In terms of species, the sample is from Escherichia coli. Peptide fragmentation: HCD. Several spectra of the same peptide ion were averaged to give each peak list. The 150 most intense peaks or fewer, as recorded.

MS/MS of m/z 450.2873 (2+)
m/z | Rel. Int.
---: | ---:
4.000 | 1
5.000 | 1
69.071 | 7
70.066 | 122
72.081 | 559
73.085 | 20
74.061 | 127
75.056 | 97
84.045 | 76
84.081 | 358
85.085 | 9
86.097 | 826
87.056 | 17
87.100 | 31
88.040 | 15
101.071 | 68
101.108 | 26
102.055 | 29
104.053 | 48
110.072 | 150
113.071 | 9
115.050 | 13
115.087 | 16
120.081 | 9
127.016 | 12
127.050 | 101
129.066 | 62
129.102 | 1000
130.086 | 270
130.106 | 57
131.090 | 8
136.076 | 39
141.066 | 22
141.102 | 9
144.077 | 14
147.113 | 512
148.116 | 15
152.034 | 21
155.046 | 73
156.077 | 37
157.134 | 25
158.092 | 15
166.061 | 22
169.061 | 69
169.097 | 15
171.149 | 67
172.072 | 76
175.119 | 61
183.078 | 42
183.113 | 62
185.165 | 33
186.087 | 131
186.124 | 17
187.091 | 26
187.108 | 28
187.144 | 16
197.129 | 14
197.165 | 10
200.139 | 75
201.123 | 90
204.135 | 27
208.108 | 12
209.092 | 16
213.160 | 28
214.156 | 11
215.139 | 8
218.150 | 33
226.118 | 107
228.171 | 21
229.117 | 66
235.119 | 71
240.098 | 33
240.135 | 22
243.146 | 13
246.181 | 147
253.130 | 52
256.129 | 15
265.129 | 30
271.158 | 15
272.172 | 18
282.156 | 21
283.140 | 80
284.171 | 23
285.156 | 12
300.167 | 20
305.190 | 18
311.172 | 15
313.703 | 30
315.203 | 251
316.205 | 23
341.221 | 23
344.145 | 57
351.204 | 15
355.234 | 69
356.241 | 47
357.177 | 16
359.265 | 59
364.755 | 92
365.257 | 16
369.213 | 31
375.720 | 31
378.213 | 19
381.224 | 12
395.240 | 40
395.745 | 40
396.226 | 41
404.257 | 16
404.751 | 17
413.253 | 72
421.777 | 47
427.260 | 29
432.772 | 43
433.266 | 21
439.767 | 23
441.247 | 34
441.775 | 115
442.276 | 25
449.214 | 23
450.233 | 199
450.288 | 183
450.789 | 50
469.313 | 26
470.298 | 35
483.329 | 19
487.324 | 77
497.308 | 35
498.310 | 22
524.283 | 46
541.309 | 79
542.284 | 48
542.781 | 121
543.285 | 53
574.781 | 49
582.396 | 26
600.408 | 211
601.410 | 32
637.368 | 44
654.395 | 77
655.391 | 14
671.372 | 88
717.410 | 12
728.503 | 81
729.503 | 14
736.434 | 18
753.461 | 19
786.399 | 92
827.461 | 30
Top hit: GNKLQIVK [confident]
Cleavages seen: 7 of 7
From protein: Leu/Ile/Val-binding protein (livJ, P0AD96)
Protein positions: 64-71
Fragment annotation:
  72.08 imm V
  73.09 imm V isotope
  84.05 imm Q-NH3
  84.08 imm K-NH3
  85.09 imm K-NH3 isotope
  86.10 imm L/I
  87.06 imm N
  87.10 imm L/I isotope
  101.07 imm Q
  101.11 imm K
  129.10 y1-H2O
  130.09 y1-NH3
  130.11 y1-H2O isotope
  131.09 y1-NH3 isotope
  144.08 a2
  147.11 y1
  148.12 y1 isotope
  155.05 b2-NH3
  172.07 b2
  185.17 internal IV-CO
  213.16 internal IV
  228.17 y2-H2O
  243.15 internal NK
  246.18 y2
  271.16 b5++
  272.17 a3
  282.16 b3-H2O
  283.14 b3-NH3
  300.17 b3
  341.22 internal QIV
  355.23 internal LQI
  359.27 y3
  364.76 y6++
  365.26 y6++ isotope
  395.24 b4-H2O
  396.23 b4-NH3
  413.25 b4
  421.78 y7++
  441.78 precursor-NH3++
  442.28 precursor-NH3++ isotope
  450.29 precursor++
  450.79 precursor++ isotope
  469.31 y4-H2O
  470.30 y4-NH3
  483.33 internal KLQI
  487.32 y4
  524.28 b5-NH3
  541.31 b5
  600.41 y5
  601.41 y5 isotope
  637.37 b6-NH3
  654.40 b6
  655.39 b6 isotope
  728.50 y6
  729.50 y6 isotope
  736.43 b7-NH3
  753.46 b7